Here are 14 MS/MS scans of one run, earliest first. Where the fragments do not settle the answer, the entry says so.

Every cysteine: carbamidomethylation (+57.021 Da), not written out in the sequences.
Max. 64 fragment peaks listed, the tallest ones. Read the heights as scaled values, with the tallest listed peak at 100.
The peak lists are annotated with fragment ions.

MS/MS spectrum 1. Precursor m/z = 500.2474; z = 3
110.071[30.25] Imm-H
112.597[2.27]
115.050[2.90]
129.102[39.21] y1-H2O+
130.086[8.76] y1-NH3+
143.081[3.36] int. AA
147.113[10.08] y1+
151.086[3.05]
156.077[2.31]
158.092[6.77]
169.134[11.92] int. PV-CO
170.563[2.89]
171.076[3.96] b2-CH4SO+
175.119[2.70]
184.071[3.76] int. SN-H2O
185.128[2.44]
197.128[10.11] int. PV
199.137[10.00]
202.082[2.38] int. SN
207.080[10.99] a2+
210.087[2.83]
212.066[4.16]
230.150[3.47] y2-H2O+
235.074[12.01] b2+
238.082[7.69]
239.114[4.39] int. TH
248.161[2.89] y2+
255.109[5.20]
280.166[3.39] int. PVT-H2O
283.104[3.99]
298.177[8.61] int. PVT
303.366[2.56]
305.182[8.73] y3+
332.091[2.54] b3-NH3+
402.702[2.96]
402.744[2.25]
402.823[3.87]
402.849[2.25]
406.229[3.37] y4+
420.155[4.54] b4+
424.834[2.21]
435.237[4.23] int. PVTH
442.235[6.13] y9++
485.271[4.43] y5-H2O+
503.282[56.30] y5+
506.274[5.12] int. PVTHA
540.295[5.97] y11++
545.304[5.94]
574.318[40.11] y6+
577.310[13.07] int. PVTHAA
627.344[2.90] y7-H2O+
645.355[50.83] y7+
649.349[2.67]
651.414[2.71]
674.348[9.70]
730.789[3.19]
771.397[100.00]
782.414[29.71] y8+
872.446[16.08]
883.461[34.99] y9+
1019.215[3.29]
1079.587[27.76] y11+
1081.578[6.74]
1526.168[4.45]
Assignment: M(ox)SNAPVTHAAPTGTK
Assignment confidence: secure, 99%
Other candidates: none found
PTMs: oxidation on M1; Mass error: -2.8 ppm; Observed mass: 1497.720 Da
Another precursor seems to contribute: KTPEEQLR/2 at m/z 500.77, with 175.119 y1+ | 545.304 y4+ | 674.348 y5+ | 771.397 y6+ | 872.446 y7+

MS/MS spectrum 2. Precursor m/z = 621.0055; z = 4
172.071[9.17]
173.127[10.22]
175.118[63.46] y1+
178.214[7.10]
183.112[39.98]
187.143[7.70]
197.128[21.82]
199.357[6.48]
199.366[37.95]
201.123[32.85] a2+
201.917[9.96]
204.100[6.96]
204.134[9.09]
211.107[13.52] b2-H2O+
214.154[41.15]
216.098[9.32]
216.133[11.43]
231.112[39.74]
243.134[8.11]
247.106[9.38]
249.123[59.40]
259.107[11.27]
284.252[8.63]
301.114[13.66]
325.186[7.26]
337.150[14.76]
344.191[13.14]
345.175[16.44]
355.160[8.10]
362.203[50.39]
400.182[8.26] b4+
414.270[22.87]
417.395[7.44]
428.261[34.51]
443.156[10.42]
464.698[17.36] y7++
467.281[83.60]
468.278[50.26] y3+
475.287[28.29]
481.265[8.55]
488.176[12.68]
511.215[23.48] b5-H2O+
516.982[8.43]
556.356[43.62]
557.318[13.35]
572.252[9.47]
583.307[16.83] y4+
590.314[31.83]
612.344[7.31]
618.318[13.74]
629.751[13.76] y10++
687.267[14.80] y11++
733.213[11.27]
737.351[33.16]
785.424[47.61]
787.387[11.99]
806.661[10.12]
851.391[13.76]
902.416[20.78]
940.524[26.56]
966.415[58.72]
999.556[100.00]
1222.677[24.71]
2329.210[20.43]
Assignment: EVGNESSIEYDTNDDDDDHRR
Assignment confidence: probable, 90%
Other candidates: none found
PTMs: none; Mass error: -1.2 ppm; Observed mass: 2479.993 Da
Another precursor seems to contribute: EFDNM(ox)DIQSK/2 at m/z 621.77, with 362.203 y3+ | 475.287 y4+ | 590.314 y5+ | 737.351 y6+ | 851.391 y7+ | 966.415 y8+

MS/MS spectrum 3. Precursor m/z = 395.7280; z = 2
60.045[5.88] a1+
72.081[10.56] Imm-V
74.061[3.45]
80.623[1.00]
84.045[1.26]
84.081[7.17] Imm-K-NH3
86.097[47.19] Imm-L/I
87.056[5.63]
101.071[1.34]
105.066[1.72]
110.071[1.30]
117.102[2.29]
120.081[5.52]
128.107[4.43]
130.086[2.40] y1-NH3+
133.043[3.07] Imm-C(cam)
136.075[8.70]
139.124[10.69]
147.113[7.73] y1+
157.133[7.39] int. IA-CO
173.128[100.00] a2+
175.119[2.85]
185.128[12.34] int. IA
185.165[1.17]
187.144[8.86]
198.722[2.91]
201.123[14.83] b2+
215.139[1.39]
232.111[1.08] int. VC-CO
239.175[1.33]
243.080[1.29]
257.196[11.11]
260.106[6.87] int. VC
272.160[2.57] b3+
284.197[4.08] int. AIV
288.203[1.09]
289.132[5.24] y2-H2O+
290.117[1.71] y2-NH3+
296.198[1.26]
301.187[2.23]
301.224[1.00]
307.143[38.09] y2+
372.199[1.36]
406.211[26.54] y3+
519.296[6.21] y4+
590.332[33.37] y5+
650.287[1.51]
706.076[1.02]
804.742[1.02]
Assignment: SIAIVCK
Assignment confidence: secure, 99%
Other candidates: none found
PTMs: only the fixed ones; Mass error: -0.5 ppm; Observed mass: 789.441 Da

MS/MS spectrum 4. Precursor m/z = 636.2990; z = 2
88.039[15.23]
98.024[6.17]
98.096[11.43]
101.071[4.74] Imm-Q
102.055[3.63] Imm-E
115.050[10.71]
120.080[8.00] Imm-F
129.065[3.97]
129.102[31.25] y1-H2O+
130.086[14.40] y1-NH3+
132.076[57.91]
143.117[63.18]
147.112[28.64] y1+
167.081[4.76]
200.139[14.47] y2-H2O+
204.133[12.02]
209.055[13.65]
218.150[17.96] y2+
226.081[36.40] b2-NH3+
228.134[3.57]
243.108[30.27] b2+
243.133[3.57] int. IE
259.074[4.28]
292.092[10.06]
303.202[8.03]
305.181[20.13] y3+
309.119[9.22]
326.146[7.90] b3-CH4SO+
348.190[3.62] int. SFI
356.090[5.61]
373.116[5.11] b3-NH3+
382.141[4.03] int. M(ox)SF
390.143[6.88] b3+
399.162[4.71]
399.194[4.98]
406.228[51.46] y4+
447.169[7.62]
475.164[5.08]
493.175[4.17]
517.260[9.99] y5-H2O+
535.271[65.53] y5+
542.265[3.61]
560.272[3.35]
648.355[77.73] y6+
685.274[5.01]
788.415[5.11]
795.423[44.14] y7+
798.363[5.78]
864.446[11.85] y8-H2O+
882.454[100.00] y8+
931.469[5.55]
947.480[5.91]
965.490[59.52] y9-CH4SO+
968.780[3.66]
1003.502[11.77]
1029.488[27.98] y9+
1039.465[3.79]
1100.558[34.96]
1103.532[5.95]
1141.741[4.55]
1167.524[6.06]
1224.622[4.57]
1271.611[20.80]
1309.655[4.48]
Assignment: NQM(ox)SFIETSAK
Assignment confidence: secure, 99%
Other candidates: none found
PTMs: oxidation on M3; Mass error: -2.3 ppm; Species: Schistosoma mansoni; Observed mass: 1270.583 Da

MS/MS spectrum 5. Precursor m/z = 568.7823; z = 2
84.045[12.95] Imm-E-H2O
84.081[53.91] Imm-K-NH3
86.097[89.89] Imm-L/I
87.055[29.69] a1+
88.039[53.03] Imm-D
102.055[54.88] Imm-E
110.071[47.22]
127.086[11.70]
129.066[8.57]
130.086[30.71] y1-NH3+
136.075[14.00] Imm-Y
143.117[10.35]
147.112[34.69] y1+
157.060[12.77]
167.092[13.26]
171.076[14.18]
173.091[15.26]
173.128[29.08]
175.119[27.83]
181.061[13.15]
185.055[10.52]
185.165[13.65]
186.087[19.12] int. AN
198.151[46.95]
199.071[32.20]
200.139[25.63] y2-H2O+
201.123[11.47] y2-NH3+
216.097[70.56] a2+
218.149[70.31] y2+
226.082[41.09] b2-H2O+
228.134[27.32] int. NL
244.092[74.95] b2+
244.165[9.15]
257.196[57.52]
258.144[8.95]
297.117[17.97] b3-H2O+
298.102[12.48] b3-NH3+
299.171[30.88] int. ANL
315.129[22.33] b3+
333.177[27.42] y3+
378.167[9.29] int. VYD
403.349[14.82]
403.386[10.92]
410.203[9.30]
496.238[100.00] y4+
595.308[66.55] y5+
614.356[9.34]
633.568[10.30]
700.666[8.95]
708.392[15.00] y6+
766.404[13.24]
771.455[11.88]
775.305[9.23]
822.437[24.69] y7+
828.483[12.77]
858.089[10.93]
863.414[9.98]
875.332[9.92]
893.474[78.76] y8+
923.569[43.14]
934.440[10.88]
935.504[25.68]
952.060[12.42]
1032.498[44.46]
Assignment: NEANLVYDAK
Assignment confidence: secure, 99%
Other candidates: none found
PTMs: none; Mass error: -0.8 ppm; Species: Schistosoma mansoni; Observed mass: 1135.550 Da

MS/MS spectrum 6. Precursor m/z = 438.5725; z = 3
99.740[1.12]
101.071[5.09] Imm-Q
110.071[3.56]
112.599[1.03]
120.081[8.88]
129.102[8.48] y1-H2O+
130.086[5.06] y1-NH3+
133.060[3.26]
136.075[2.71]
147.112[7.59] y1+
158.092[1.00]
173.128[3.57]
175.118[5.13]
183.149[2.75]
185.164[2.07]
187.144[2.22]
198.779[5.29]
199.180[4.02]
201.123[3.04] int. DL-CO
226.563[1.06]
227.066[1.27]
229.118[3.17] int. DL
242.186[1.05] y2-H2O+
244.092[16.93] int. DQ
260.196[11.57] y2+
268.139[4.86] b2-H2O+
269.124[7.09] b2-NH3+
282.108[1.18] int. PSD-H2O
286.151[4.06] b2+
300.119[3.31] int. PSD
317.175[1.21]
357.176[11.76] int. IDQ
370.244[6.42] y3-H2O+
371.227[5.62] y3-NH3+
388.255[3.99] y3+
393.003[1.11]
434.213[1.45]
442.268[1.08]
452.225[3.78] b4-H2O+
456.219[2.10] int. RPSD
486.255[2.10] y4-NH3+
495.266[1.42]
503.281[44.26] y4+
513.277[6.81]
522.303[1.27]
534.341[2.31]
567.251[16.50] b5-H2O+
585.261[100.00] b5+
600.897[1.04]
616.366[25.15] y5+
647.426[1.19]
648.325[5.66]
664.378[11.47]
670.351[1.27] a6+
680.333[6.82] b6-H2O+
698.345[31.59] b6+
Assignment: ERPSDLIDQLK
Assignment confidence: secure, 99%
Other candidates: none found
PTMs: none; Mass error: -2.3 ppm; Observed mass: 1312.696 Da

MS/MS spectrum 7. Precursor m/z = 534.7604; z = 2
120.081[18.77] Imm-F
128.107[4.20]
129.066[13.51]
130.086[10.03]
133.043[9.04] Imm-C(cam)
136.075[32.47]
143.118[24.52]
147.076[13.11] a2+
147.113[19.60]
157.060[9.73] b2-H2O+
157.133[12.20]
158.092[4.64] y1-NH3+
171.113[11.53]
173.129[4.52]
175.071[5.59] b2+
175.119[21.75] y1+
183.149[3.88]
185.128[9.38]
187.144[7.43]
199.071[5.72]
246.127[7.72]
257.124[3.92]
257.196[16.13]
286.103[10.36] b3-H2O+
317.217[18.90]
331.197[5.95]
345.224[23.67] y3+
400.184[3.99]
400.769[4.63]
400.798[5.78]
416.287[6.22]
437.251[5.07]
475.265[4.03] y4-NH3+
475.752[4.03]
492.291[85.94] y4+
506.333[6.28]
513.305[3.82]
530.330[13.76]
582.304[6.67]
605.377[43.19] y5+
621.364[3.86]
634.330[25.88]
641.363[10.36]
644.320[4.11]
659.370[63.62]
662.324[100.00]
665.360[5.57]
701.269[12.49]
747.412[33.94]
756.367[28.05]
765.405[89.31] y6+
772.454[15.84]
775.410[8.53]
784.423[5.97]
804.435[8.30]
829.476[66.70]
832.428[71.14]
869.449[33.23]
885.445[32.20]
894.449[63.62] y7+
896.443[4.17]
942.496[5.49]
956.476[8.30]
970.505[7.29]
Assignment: SSECIFGLR
Assignment confidence: secure, 99%
Other candidates: none found
PTMs: only the fixed ones; Mass error: -0.7 ppm; Species: Schistosoma mansoni; Observed mass: 1067.506 Da
Another precursor seems to contribute: RPYTSGLGLENVGIK/3 at m/z 535.30, with 147.113 y1+ | 317.217 y3+ | 416.287 y4+ | 530.330 y5+ | 659.370 y6+ | 662.324 b6+ | 772.454 y7+ | 775.410 b7+ | 829.476 y8+ | 832.428 b8+

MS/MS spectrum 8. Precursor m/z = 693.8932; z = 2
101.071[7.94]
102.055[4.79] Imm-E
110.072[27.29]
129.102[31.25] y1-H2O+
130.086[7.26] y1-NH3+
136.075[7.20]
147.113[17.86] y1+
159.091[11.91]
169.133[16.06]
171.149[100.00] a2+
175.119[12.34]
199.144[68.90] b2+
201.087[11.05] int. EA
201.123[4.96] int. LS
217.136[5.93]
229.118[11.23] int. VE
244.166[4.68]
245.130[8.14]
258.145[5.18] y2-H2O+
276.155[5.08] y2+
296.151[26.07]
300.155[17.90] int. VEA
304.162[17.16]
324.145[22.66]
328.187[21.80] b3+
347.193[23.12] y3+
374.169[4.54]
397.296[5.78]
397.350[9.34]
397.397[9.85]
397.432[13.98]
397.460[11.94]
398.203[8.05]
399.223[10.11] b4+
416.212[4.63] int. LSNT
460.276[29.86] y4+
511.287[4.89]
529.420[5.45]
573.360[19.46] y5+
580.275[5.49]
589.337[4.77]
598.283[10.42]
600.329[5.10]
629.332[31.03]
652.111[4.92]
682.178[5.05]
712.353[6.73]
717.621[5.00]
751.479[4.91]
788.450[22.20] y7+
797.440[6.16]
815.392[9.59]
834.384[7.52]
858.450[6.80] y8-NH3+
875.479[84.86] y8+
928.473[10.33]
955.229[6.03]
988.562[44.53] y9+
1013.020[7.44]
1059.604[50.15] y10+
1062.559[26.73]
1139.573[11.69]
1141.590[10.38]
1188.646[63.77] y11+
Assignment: VVEALSNTLLAEK
Assignment confidence: secure, 99%
Other candidates: none found
PTMs: none; Mass error: -3.4 ppm; Species: Schistosoma mansoni; Observed mass: 1385.772 Da

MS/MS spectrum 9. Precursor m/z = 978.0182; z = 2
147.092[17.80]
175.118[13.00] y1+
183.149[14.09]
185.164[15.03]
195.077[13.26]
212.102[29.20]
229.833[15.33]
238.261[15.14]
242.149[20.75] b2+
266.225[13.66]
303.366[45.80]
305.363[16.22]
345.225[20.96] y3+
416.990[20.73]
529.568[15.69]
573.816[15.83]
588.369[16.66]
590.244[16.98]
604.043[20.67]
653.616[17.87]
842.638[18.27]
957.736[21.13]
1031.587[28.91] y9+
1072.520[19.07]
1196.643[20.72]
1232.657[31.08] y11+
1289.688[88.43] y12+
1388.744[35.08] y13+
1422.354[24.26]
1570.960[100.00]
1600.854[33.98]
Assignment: LQNPNVGSNPEIFTVIGR
Assignment confidence: probable, 90%
Other candidates: none found
PTMs: none; Mass error: -2.7 ppm; Species: Schistosoma mansoni; Observed mass: 1954.022 Da

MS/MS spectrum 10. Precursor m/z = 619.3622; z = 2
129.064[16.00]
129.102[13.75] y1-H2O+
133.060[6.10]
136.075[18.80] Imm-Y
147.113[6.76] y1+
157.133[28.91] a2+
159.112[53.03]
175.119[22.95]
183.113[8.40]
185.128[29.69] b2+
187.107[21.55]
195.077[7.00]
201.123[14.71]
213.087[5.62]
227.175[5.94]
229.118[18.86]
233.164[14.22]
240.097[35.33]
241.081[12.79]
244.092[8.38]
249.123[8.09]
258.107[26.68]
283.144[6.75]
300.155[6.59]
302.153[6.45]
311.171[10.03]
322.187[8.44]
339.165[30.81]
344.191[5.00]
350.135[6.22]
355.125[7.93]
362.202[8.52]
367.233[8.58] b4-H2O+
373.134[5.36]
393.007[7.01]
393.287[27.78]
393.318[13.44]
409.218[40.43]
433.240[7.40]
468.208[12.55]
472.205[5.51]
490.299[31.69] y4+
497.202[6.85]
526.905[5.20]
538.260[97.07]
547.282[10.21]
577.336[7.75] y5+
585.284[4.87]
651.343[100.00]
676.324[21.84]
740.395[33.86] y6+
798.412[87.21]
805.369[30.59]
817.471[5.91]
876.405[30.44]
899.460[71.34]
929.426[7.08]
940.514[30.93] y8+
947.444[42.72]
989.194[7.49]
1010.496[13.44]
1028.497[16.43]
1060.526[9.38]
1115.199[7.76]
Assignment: AILSIYSPVFK
Assignment confidence: secure, 99%
Other candidates: none found
PTMs: none; Mass error: -1.6 ppm; Species: Schistosoma mansoni; Observed mass: 1236.710 Da
Another precursor seems to contribute: EQVEVDQETFIESFR/3 at m/z 619.30, with 175.119 y1+ | 258.107 b2+ | 322.187 y2+ | 409.218 y3+ | 538.260 y4+ | 585.284 b5+ | 651.343 y5+ | 798.412 y6+ | 899.460 y7+ | 1028.497 y8+

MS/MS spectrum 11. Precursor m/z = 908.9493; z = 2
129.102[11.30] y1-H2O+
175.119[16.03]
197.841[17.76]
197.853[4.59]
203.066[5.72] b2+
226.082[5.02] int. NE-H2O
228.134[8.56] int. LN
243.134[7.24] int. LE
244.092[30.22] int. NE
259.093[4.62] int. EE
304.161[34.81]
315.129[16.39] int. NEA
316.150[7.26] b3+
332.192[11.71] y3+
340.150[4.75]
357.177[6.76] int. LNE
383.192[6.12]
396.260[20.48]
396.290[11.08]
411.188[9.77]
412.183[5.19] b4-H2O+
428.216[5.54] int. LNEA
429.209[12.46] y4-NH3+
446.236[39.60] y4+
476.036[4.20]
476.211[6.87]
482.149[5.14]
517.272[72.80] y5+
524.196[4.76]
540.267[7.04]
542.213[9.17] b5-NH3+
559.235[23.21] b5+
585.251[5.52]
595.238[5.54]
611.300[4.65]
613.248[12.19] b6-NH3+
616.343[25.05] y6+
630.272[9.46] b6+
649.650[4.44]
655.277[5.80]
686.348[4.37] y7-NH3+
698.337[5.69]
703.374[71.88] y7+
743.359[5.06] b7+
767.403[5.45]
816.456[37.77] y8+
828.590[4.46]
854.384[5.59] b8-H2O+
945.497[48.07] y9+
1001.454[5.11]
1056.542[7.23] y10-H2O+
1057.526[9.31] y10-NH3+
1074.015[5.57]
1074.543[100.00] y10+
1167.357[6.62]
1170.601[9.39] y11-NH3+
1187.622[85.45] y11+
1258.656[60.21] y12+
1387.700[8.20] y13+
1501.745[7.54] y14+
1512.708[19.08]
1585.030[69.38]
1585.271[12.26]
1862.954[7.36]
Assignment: SDLNEALEELSVANNAK
Assignment confidence: secure, 99%
Other candidates: none found
PTMs: none; Mass error: -0.5 ppm; Observed mass: 1815.884 Da

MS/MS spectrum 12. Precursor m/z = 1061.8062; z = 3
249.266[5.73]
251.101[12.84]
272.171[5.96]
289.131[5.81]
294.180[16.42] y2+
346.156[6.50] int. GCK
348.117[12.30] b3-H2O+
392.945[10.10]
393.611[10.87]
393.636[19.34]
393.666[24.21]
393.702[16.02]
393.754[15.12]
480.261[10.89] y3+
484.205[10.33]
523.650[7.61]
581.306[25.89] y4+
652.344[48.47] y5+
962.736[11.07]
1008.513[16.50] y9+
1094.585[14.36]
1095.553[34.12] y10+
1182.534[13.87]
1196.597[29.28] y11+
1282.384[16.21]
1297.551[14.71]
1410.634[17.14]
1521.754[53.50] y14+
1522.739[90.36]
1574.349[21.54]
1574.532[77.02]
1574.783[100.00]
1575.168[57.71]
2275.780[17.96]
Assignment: DSYDSTQDYELGCKPEVTSGEAVATWFK
Assignment confidence: probable, 90%
Other candidates: none found
PTMs: only the fixed ones; Mass error: -1.8 ppm; Observed mass: 3182.397 Da

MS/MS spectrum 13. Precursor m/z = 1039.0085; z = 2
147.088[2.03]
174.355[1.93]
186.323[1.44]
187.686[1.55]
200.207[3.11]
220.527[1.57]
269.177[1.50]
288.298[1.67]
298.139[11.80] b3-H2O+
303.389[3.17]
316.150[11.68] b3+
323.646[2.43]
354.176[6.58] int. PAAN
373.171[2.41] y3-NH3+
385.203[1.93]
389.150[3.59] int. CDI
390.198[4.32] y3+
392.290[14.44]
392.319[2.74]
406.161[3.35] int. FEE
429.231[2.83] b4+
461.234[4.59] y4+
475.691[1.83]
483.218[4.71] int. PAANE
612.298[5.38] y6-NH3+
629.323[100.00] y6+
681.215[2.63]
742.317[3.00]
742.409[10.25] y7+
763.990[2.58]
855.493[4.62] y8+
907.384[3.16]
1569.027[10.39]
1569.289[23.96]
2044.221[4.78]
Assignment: DSLLFEECDILIPAANEK
Assignment confidence: probable, 90%
Other candidates: none found
PTMs: only the fixed ones; Mass error: -2.9 ppm; Species: Schistosoma mansoni; Observed mass: 2076.002 Da

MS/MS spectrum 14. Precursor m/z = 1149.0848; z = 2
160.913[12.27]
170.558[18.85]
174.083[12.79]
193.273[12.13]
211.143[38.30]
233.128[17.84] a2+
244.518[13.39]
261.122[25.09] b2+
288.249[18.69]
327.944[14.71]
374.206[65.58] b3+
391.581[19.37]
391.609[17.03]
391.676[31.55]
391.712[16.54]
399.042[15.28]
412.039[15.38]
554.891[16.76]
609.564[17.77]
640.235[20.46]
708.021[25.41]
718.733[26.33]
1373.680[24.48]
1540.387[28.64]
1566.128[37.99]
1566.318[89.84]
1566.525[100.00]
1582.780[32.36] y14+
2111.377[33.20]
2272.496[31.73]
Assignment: YPLIIDPSGQATEFLVNEYK
Assignment confidence: uncertain, 60%
Other candidates: none found
Observed mass: 2296.155 Da

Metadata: The biological source of the sample is Schistosoma mansoni. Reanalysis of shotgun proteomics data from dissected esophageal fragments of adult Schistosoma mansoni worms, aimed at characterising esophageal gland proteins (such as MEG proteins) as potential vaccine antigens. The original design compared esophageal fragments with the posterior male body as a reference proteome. Conditions of this sample: material: esophageal fragment of adult worm; time: adult, 45 days after mouse infection. Digested with trypsin. Instrument used: Q Exactive HF.